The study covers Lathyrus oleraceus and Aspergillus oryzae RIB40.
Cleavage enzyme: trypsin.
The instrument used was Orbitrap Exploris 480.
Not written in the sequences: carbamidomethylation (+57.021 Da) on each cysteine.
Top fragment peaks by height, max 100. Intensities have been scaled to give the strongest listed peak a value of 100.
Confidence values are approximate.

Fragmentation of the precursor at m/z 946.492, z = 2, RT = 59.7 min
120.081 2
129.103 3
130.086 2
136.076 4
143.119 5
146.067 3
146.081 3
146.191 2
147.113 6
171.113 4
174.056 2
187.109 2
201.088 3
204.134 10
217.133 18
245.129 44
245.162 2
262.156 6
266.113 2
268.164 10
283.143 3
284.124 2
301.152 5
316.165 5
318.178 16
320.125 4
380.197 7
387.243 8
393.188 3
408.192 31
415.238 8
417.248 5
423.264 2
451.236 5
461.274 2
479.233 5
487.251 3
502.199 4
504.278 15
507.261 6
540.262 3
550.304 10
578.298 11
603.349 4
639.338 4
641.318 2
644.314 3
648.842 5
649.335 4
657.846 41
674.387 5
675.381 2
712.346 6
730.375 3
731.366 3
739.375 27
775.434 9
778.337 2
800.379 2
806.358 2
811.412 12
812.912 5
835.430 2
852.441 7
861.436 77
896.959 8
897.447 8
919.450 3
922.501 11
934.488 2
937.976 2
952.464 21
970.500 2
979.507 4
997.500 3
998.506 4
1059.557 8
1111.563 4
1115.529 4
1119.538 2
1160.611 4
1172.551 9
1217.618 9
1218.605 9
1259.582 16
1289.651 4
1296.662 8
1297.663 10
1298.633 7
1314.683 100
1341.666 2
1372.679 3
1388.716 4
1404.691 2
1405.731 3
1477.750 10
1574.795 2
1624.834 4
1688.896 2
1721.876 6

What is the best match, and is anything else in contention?
VAPFYPGTHFTAVSVNGK
Confidence: almost certain, 99%

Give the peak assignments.
| m/z | ion |
|---|---|
| 1314.683 | y13 |
| 861.436 | y16^2 |
| 245.129 | int(PF) |
| 657.846 | y13^2 |
| 408.192 | int(PFY) |
| 739.375 | y14^2 |
| 952.464 | b9-18 |
| 217.133 | int(PF-28) |
| 318.178 | y3 |
| 504.278 | y5 |
| 578.298 | b5 |
| 922.501 | y9 |
| 268.164 | b3 |
| 1477.750 | y14 |
| 1297.663 | y13-17 |
| 204.134 | y2 |
| 550.304 | a5 |
| 1218.605 | b11 |
| 775.434 | y8 |
| 1217.618 | y12 |
| 415.238 | b4 |
| 896.959 | y17^2 |
| 1059.557 | y10 |
| 387.243 | a4 |
| 1296.662 | y13-18 |
| 852.441 | y16-18^2 |
| 147.113 | y1 |
| 1721.876 | y16 |
| 301.152 | y3-17 |
| 479.233 | int(APFY) |
| 674.387 | y7 |
| 648.842 | y13-18^2 |
| 143.119 | a2 |
| 417.248 | y4 |
| 316.165 | int(APF) |
| 812.912 | y15^2 |
| 603.349 | y6 |
| 649.335 | y13-17^2 |
| 171.113 | b2 |
| 1624.834 | y15 |
| 1289.651 | b12 |
| 136.076 | Imm-Y |
| 1388.716 | b13 |
| 1160.611 | y11 |
| 730.375 | y14-18^2 |
| 129.103 | y1-18 |
| 393.188 | int(PGTH) |
| 540.262 | int(PGTHF) |
| 487.251 | y5-17 |
| 1574.795 | b15 |
| 120.081 | Imm-F |
| 937.976 | precursor-17^2 |
| 187.109 | y2-17 |
| 130.086 | y1-17 |

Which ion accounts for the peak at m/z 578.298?
The peak at m/z 578.298 is b5: the first 5 residues (VAPFY), charge 1+.

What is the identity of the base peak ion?
The ion y13 accounts for m/z 1314.683: the last 13 residues (PGTHFTAVSVNGK), charge 1+.

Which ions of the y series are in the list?
y1, y2, y3, y4, y5, y6, y7, y8, y9, y10, y11, y12, y13, y14, y15, y16 and y17.